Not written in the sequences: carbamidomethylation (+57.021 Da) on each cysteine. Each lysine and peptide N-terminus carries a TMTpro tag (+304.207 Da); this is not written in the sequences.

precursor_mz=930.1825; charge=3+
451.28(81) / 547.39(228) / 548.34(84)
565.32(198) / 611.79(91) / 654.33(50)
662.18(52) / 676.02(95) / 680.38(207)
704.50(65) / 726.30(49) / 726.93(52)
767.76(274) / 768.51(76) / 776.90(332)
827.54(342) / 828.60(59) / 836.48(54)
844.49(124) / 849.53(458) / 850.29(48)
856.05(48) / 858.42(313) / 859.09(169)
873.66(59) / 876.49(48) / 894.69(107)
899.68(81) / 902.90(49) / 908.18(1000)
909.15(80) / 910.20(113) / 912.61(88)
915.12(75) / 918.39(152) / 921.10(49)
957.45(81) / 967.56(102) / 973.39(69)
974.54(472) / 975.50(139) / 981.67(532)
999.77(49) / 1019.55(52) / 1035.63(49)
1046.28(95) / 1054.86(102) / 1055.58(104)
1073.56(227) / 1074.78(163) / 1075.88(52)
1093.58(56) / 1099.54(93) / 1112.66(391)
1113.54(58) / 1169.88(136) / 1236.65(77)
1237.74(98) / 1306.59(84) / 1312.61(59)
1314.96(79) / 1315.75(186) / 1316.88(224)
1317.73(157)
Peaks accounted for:
m/z 451.28: y1+
m/z 565.32: y2+
m/z 680.38: y3+
m/z 827.54: y4+
m/z 974.54: y5+
m/z 1073.56: y6+
m/z 1236.65: y7+
m/z 1093.58: b4+
m/z 611.79: b5++
m/z 676.02: b6++
m/z 776.90: b8++
m/z 858.42: b9++
m/z 908.18: b10++
m/z 981.67: b11++
m/z 1112.66: b13++
m/z 1169.88: b14++
m/z 957.45: y5-NH3+
m/z 849.53: b9-H2O++
m/z 1046.28: b12-H2O++
m/z 547.39: y2-H2O+ or b4++
m/z 828.60: y4+ iso1
m/z 975.50: y5+ iso1
Leading candidate: KIQDEQTTYVFFDNK
Confidence: 99%
Molecular formula: C109[13C]21H201N23[15N]6O37
Error: -0.3 ppm
Backbone bonds with an ion: 10 of 14
Protein: Junctional adhesion molecule C (JAM3, Q9BX67)
Position in protein: 69-83
Taxon: Homo sapiens
Measured neutral mass: 2787.526 Da
Order not fixed by the main ion series: K1-D4

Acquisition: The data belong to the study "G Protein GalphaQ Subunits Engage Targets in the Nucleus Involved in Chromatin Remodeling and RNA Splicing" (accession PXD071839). The sample under study is from Homo sapiens. Sample conditions: strain: HEK293A; material: cells; extract: streptavidin pulldown of biotinylated proteins; multiplexed conditions: Galphaq(Q209L)-TurboID, Galphaq(wild type)-TurboID, TurboID-CaaX control. Proteins were digested with trypsin. Measured on Orbitrap Fusion (CID). Fragment m/z values are accurate only to about 0.5.